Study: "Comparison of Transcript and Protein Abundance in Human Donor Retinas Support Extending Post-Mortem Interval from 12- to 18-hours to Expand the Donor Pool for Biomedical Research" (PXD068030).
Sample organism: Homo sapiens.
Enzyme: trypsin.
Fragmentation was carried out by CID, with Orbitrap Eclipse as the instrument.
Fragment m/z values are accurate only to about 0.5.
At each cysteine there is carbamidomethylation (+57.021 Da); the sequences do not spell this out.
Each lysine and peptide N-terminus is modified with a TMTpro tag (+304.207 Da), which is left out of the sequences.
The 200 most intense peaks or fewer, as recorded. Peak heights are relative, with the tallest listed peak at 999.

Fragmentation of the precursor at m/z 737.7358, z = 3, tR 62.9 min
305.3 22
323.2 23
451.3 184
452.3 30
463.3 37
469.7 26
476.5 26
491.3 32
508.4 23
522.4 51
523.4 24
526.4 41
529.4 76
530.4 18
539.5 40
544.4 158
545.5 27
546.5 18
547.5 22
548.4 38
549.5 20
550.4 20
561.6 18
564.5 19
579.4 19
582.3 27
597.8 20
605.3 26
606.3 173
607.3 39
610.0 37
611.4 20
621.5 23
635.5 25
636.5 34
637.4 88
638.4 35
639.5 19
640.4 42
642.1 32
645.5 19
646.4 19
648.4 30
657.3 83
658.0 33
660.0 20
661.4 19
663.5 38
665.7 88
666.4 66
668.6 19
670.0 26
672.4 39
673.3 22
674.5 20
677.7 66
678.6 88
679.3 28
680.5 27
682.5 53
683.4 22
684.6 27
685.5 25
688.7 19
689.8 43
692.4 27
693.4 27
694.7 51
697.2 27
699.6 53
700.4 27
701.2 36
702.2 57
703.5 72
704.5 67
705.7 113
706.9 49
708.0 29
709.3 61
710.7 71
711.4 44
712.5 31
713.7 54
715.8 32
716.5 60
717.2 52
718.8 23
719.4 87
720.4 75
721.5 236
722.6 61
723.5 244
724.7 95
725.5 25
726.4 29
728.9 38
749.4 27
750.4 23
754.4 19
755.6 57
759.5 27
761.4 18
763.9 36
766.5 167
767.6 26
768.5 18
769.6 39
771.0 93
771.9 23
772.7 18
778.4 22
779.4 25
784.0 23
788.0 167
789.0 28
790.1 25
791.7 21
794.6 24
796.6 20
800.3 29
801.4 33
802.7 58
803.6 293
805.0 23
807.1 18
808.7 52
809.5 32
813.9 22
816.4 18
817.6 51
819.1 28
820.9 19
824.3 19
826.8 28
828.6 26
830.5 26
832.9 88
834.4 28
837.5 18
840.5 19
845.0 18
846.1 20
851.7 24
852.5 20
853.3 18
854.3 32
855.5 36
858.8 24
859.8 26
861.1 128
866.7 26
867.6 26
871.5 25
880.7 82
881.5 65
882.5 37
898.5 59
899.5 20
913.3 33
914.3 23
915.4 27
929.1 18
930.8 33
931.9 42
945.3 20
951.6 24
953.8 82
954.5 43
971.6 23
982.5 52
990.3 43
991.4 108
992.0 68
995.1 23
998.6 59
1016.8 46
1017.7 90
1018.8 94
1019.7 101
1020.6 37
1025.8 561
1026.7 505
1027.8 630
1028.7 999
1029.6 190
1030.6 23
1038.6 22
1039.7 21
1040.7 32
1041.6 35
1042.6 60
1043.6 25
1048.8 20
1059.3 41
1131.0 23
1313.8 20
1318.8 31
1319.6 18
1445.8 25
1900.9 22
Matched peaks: 451.3: y1 | 637.4: y2 | 766.5: y3 | 803.6: y7^2 | 861.1: y8^2 | 491.3: b1 | 606.3: b2 | 898.5: b4 | 665.7: b5^2 | 1445.8: b6 | 723.5: b6^2 | 788.0: b7^2 | 880.7: b8^2 | 452.3: y1 isotope | 607.3: b2 isotope | 638.4: y2 isotope | 767.6: y3 isotope | 899.5: b4 isotope
Plausible peptides:
* WDYEKN(+0.98)EWK: 99%
PTMs: deamidation on N6 | Elemental formula: C85[13C]21H154N16[15N]6O28 | Matched intensity: 16% | Backbone bonds with an ion: 7 of 8 | Protein match: Cytochrome c oxidase subunit 4 isoform 1, mitochondrial (COX4I1, P13073) | Position in protein: 160-168 | Organism: Homo sapiens